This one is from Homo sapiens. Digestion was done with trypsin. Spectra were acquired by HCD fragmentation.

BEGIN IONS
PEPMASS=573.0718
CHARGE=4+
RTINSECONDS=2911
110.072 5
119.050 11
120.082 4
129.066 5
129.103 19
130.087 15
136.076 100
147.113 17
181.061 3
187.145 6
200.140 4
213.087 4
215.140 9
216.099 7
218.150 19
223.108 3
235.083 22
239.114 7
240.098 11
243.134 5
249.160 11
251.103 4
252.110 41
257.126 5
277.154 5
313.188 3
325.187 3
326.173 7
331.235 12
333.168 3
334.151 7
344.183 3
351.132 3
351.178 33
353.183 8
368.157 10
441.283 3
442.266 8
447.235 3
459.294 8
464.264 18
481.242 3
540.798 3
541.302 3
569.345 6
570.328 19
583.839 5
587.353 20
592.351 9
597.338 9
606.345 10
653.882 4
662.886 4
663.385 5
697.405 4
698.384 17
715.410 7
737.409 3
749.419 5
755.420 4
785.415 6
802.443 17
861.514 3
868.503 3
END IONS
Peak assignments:
y1 +K	147.113
y2 +A	218.150
y3 +L	331.235
y4 +Q	459.294
y5 +Q	587.353
y6 +Q	715.410
y7 +S	802.443
b2 +NH	252.110
b3 +V	351.178
b4 +I	464.264
b5 +K	592.351
b6 +Y	755.420
b7 +L	868.503
b10^2+ +ETL	606.345
b11^2+ +L	662.886
y1-H2O	129.103
y1-NH3	130.087
y2-H2O	200.140
y4-H2O	441.283
y5-NH3	570.328
y6-NH3	698.384
y7-NH3	785.415
b2-NH3	235.083
b3-H2O	333.168
b3-NH3	334.151
b4-NH3	447.235
b6-H2O	737.409
b9-H2O^2+	540.798
b10-H2O^2+	597.338
b11-H2O^2+	653.882
internal-TL-CO	187.145
internal-TL	215.140
internal-SQ	216.099
internal-YS-CO	223.108
internal-LE	243.134
internal-YL-CO	249.160
internal-YS	251.103
internal-QQ	257.126
internal-YL	277.154
internal-QLA	313.188
internal-LET-H2O	326.173
internal-LET	344.183
Imm-H	110.072
Imm-Y	136.076
b9-H2O^2+ M+1	541.302
b11^2+ M+1	663.385
Peptide candidates:
  NHVIKYLETLLYSQQQLAK: 0.99
Modified residues: none
Molecular formula: C105H169N27O30
Calculated monoisotopic mass: 2288.2529 Da
Precursor error: +2.3 ppm
Intensity explained: 84%
Backbone bonds with an ion: 15 of 18
Protein: Sorting nexin-1 (SNX1, Q13596)
Location: 491-509
Protein's organism: Homo sapiens
Neutral mass: 2288.258 Da